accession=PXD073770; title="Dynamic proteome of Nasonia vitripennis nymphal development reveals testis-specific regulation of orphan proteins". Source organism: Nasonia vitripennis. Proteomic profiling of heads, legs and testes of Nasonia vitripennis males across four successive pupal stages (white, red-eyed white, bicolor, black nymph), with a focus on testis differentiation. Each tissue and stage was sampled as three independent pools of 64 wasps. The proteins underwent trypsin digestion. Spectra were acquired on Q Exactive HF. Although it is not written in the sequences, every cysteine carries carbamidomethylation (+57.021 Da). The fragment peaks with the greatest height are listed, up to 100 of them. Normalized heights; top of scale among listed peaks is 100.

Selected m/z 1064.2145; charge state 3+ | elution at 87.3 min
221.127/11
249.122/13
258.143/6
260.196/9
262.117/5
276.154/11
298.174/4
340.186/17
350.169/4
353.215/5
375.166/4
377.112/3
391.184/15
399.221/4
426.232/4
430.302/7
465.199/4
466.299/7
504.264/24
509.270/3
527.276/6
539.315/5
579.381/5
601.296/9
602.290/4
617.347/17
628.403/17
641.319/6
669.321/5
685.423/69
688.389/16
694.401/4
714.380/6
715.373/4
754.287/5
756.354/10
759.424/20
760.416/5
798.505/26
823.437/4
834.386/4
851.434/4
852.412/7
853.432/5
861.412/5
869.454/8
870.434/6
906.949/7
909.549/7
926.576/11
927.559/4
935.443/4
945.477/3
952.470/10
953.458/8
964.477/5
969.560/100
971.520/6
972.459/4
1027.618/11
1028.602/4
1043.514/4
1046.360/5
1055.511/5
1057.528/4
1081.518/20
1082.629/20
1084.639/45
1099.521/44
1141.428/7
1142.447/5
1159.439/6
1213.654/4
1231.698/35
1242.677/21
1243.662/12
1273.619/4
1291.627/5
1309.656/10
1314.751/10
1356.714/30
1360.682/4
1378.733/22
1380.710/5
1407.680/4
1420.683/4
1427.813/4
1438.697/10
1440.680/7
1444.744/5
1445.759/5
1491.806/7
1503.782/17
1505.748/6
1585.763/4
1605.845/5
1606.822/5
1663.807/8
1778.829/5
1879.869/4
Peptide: SPITQNDLTEPIEFNLM[Oxidation]FGTQIGPTGLIK
Conf.: 99%
Not ruled out: n/a
Theoretical neutral mass: 3189.6268 Da
Matched intensity: 47%
Organism: Nasonia vitripennis
Neutral mass: 3189.622 Da
Order taken from the database: S1-P2, L8-E10, P11-I12, P24-T25, G26-L27, I28-K29
Peak annotations: 260.196 y2; 430.302 y4; 628.403 y6; 685.423 y7; 798.505 y8; 926.576 y9; 1027.618 y10; 1084.639 y11; 1231.698 y12; 1378.733 y13; 1491.806 y14; 1605.845 y15; 1503.782 y27^2+; 298.174 b3; 399.221 b4; 527.276 b5; 641.319 b6; 756.354 b7; 1099.521 b10; 1309.656 b12; 1438.697 b13; 1585.763 b14; 909.549 y9-NH3; 1427.813 y14-CH4SO; 509.270 b5-H2O; 851.434 b8-H2O; 852.412 b8-NH3; 952.470 b9-H2O; 953.458 b9-NH3; 1081.518 b10-H2O; 1291.627 b12-H2O; 1420.683 b13-H2O; 262.117 int(FN); 340.186 int(EPI); 375.166 int(NLM[Oxidation]); 601.296 int(PIEFN); 669.321 int(PITQND); 714.380 int(PIEFNL)